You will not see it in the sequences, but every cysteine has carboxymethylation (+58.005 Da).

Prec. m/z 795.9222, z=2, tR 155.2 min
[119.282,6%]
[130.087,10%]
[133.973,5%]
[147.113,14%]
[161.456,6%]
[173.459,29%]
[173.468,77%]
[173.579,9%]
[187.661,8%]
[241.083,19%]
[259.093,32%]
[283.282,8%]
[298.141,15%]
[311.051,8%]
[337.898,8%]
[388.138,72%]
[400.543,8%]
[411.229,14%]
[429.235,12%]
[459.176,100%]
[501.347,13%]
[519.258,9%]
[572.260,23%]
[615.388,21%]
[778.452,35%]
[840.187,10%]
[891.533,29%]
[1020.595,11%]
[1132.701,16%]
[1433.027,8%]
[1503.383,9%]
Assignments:
mz,ion
147.113,y(1)+
501.347,y(4)+
615.388,y(5)+
778.452,y(6)+
891.533,y(7)+
259.093,b(2)+
388.138,b(3)+
459.176,b(4)+
572.260,b(5)+
130.087,y(1)-NH3+
241.083,b(2)-H2O+
519.258,int(QLYN)
Best candidate: [Formyl]-TEEALQLYNQIIK (prob. 90%)
PTMs: formylation on the N-terminus
Molecular formula: C71H115N17O24
Precursor error: -0.2 ppm
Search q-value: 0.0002
Taxon: Homo sapiens
Order taken from the database: T1-E2, Q10-I12

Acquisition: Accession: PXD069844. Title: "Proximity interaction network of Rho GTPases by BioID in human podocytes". The biological source of the sample is Homo sapiens. Conditions of this sample: material: immortalized podocytes, streptavidin pulldown; treatment: BioID bait Cdc42; genotype: wild type. Protease: trypsin. The data come from Orbitrap Fusion.